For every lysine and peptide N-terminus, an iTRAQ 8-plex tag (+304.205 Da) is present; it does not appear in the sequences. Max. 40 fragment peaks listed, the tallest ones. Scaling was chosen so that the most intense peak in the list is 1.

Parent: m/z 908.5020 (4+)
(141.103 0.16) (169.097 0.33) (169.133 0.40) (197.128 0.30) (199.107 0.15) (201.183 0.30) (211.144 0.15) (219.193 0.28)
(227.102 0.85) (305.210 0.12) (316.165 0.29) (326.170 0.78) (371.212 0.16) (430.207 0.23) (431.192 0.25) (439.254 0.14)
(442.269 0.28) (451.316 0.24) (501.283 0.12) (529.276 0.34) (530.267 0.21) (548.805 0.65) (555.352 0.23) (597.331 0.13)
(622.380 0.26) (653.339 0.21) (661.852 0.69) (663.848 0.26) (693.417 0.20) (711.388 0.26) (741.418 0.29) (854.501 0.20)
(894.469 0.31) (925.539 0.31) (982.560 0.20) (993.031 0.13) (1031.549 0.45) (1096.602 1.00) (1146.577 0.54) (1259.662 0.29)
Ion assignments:
141.10: int PA-CO
169.10: int PA
169.13: int PV-CO
197.13: int PV
199.11: int PE-CO
211.14: int LP
227.10: int PE
305.21: intact tag
316.17: int PAF
326.17: int PEV
371.21: b4²⁺
430.21: int PAFN
439.25: int PEVI
442.27: b1
451.32: y1
529.28: int PAFNV
548.81: b8²⁺
555.35: b2
597.33: b9²⁺
622.38: y3
653.34: b10-NH3²⁺
661.85: b10²⁺
693.42: y4
711.39: b11²⁺
741.42: b4
854.50: b5
894.47: y15²⁺
925.54: b6
982.56: b7
1031.55: y8
1096.60: b8
1146.58: y9
1259.66: y10
Top hit: HIADLAGNPEVILPVPAFNVIN(+0.98)GGSHAGNK
P(correct): 99%
Chemical formula: C149[13C]14H260N44[15N]2O47; Error: +0.3 ppm; Explained intensity: 88%; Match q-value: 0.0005

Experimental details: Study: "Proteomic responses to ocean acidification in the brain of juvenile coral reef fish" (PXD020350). The sample was obtained from Acanthochromis polyacanthus. The sample: material: whole brain; time: juvenile, 5 weeks old; extract: protein, tryptic peptides, SCX fractionated; mixed channels: control and elevated CO2 (short-term, long-term, inter-generational) for sensitive and tolerant parental phenotypes. Protein digestion was performed with trypsin. Acquired on Q Exactive HF.